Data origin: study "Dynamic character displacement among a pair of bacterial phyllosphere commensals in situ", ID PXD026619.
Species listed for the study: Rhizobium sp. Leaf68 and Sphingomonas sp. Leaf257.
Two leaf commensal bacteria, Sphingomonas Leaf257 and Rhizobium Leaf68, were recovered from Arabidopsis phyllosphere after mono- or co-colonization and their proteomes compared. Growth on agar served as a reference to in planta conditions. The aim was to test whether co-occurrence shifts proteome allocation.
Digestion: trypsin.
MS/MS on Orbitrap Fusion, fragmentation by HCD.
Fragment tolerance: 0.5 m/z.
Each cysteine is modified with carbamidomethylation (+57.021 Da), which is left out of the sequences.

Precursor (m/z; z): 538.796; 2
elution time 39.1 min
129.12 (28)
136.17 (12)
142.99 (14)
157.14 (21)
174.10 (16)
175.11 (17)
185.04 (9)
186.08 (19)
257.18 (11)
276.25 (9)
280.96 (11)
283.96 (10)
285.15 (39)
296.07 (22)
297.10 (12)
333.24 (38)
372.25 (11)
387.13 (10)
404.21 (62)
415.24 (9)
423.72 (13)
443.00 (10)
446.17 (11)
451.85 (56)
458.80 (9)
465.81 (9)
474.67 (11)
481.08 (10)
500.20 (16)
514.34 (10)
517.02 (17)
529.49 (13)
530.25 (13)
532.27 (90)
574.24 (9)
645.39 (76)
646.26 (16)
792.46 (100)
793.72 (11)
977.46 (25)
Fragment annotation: 792.46 [y7]; 532.27 [y5]; 645.39 [y6]; 404.21 [y4]; 451.85 [y8-H2O 2+]; 285.15 [b3]; 333.24 [y3]; 129.12 [a2]; 977.46 [y9]; 157.14 [b2 or y1-H2O]; 175.11 [y1]; 646.26 [y6 isotope]; 257.18 [a3]; 276.25 [y2]; 415.24 [b4-NH3]
Best match: VGQFLQAGTR
Est. probability: 99%
Mods: none; Formula: C47H77N15O14; Theoretical neutral mass: 1075.5774 Da; Matched intensity: 66%; Observed mass: 1075.577 Da; Order taken from the database: G2-Q3